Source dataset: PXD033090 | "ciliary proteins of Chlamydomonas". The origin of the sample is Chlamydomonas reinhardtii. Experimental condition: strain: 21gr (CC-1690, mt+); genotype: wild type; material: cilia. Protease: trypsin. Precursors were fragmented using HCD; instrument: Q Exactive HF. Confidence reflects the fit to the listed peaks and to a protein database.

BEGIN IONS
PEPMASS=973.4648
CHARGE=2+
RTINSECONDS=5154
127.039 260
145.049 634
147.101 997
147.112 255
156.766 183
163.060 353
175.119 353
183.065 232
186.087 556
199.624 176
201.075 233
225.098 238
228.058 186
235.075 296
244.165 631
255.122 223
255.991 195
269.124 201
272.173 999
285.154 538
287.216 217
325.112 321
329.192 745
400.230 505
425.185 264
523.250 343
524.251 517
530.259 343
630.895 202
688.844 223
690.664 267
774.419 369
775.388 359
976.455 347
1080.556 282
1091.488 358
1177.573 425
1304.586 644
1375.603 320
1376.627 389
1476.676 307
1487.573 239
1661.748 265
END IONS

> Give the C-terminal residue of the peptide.
R, arginine.

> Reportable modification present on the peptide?
Nope.

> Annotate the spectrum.
175.119	y1
329.192	y3
400.230	y4
775.388	y7
976.455	y10
1091.488	y11
1304.586	y14
1476.676	y16
1661.748	y18
186.087	b2
285.154	b3
530.259	y5-NH3

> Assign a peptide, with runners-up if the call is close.
NAVNATAGGVDGGSPMFAPGR [high, 99%]